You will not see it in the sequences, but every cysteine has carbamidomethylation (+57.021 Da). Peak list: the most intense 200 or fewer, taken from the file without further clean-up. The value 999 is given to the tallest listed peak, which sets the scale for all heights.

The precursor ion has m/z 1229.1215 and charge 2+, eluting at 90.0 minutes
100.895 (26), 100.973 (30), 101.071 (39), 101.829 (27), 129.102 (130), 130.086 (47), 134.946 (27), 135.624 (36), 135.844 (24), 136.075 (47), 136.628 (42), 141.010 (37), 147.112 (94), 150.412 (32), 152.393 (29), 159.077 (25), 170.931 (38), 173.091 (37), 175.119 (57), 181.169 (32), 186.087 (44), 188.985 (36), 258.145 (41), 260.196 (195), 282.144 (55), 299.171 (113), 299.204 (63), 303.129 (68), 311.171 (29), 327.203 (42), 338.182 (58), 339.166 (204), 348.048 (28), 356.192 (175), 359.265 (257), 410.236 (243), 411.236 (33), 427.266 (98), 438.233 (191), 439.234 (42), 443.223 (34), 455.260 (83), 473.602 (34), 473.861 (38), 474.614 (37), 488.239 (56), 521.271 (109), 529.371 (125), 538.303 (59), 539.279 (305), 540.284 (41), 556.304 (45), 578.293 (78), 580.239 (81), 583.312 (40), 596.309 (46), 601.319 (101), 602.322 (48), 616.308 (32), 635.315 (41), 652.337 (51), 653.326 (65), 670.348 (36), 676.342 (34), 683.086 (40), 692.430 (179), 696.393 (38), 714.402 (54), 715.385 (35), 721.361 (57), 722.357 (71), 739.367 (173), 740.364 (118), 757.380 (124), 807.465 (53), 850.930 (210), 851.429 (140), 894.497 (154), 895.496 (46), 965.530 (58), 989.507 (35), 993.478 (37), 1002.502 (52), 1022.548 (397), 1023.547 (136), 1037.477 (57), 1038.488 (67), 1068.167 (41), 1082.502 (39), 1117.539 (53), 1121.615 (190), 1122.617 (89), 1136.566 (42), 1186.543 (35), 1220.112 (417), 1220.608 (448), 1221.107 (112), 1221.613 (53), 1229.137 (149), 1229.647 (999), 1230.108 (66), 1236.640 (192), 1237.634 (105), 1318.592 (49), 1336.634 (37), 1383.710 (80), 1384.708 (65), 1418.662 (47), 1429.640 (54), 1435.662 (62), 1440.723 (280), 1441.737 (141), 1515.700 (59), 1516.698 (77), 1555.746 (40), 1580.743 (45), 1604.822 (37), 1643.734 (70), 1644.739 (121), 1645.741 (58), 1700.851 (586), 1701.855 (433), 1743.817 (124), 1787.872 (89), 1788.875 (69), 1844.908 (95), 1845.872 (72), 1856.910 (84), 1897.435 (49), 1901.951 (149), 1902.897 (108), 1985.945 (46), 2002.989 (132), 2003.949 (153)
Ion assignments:
101.071 → a1
129.102 → y1-H2O
130.086 → y1-NH3
136.075 → immonium Y
147.112 → y1
159.077 → internal TG
186.087 → b2
258.145 → internal GVT
260.196 → y2
282.144 → b3-NH3
299.171 → b3
303.129 → internal TGGS
327.203 → internal GLGV
338.182 → b4-H2O
339.166 → b4-NH3
356.192 → b4
359.265 → y3
427.266 → a5
438.233 → b5-NH3
439.234 → b5-NH3 M+1
455.260 → b5
529.371 → y5
538.303 → b6-H2O
539.279 → b6-NH3
540.284 → b6-NH3 M+1
556.304 → b6
580.239 → internal PYGFD
596.309 → b7-NH3
652.337 → b8-H2O
653.326 → b8-NH3
670.348 → b8
692.430 → y6
739.367 → b9-H2O
740.364 → b9-H2O M+1
757.380 → b9
807.465 → y7
850.930 → y16²⁺
851.429 → y16²⁺ M+1
894.497 → y8
895.496 → y8 M+1
965.530 → y9
993.478 → y20-NH3²⁺
1022.548 → y10
1023.547 → y10 M+1
1121.615 → y11
1122.617 → y11 M+1
1136.566 → y23²⁺
1220.112 → precursor-H2O²⁺
1220.608 → precursor-H2O²⁺ M+1
1221.107 → precursor-H2O²⁺ M+2
1221.613 → precursor-H2O²⁺ M+3
1236.640 → y12
1237.634 → y12 M+1
1318.592 → b14-H2O
1336.634 → b14
1383.710 → y13
1384.708 → y13 M+1
1418.662 → b15-NH3
1435.662 → b15
1440.723 → y14
1441.737 → y14 M+1
1700.851 → y16
1701.855 → y16 M+1
1787.872 → y17
1788.875 → y17 M+1
1844.908 → y18
1901.951 → y19
1985.945 → y20-NH3
2002.989 → y20
Likeliest peptide: QGLGVTGGSPYGFDVGASDYGIVLK
Estimated confidence: secure, 99%
Other candidates: -
PTMs: none
Formula: C111H169N27O36
Intensity explained: 65%
Source protein: peptidylprolyl isomerase (AXG93_2685s1040, A0A176WJQ1)
Taxon: Marchantia polymorpha
Residues the ladder does not order: Q1-G2, P10-Y11, G21-I22

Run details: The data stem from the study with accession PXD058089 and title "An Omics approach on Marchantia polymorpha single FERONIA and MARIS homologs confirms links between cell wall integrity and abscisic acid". The sample material stems from Marchantia polymorpha. Sample conditions: run type: fraction series; material: thallus with rhizoids; pooled conditions: Tak-1, Tak-2, Mpfer-1, Mpmri-1; extract: strong cation exchange fractionation; fraction: SCX fraction 6. The digesting enzyme was trypsin. MS2 spectra: HCD, acquired on Q Exactive Plus.